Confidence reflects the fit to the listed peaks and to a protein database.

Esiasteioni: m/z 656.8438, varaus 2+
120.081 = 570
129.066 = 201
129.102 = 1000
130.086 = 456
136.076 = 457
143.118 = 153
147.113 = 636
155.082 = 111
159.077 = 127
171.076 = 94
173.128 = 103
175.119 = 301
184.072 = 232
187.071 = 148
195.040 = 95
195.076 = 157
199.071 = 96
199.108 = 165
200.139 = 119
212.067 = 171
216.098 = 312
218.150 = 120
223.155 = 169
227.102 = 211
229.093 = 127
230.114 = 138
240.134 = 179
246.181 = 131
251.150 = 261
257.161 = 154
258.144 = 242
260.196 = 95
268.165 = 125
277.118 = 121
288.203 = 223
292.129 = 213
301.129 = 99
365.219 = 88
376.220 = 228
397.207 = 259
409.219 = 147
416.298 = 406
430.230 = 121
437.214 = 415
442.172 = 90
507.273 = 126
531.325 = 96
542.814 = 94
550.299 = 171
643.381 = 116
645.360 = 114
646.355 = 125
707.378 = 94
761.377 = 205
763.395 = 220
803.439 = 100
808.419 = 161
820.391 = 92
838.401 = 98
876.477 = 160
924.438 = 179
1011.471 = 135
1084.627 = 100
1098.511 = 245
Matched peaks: {"147.113": "y1 +K", "376.220": "y3 +TQ", "763.395": "y7", "876.477": "y8 +L", "507.273": "y9^2+ +H", "187.071": "b2 +DA", "437.214": "b4 +LH", "550.299": "b5 +L", "838.401": "b8 +SNS", "129.102": "y1-H2O", "130.086": "y1-NH3", "257.161": "y2-H2O", "258.144": "y2-NH3", "430.230": "y8-NH3^2+", "820.391": "b8-H2O", "159.077": "a2", "409.219": "a4"}
Leading candidate: DALHLSNSVTQK
Reliability: 0.99
Modified residues: none | Matched intensity: 36% | Backbone bonds with an ion: 7 of 11 | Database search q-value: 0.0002 | Protein match: Methyl-accepting chemotaxis protein (TDE_0640, Q73Q04) | Organism: Treponema denticola | Observed mass: 1311.673 Da

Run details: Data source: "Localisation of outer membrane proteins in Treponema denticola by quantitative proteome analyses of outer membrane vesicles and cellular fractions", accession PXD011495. organism=Treponema denticola ATCC 35405. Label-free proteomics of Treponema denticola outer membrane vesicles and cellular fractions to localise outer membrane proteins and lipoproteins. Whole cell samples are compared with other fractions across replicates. Conditions of this sample: strain: ATCC 35405. The digestion used trypsin. MS/MS acquired on Q Exactive.